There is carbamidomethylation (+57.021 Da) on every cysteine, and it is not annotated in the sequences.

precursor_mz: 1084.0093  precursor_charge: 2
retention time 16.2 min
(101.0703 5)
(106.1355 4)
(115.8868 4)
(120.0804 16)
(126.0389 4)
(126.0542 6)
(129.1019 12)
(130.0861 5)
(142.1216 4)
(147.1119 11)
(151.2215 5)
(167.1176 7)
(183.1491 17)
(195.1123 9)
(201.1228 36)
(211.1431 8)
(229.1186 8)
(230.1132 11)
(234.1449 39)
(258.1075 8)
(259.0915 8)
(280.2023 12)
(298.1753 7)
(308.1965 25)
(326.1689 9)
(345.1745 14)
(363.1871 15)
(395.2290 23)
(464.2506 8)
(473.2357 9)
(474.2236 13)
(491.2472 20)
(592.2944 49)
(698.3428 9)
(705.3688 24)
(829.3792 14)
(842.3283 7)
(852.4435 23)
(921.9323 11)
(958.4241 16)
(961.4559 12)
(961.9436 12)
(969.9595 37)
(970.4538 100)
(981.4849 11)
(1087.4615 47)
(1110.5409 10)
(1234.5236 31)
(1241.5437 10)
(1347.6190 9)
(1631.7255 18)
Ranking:
1. DLPPLSSSEMEEFLTQESK: 99%
Modified residues: none | Molecular formula: C93H147N21O36S | Explained intensity: 62% | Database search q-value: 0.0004 | Precursor neutral mass: 2166.004 Da | Order not shown by the fragments: D1-L2, P4-L5, S6-M10
Ions assigned: 147.11 is y1, 234.14 is y2, 363.19 is y3, 491.25 is y4, 592.29 is y5, 705.37 is y6, 852.44 is y7, 981.48 is y8, 1110.54 is y9, 1631.73 is y14, 969.96 is y17^2, 229.12 is b2, 326.17 is b3, 129.10 is y1-18, 130.09 is y1-17, 345.17 is y3-18, 473.24 is y4-18, 474.22 is y4-17, 961.46 is y17-17^2, 201.12 is a2, 298.18 is a3, 167.12 is int(PP-28), 183.15 is int(LP-28), 195.11 is int(PP), 211.14 is int(LP), 230.11 is int(TQ), 258.11 is int(QE), 259.09 is int(EE), 308.20 is int(LPP), 395.23 is int(PPLS), 101.07 is imm Q, 120.08 is imm F

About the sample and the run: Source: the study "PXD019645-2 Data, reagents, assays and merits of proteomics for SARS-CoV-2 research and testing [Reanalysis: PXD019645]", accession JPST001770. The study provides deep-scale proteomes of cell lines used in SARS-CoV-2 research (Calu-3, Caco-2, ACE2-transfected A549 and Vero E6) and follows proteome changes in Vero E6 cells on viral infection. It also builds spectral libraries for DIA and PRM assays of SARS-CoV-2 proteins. Enzyme: trypsin. Spectra from Orbitrap Fusion Lumos.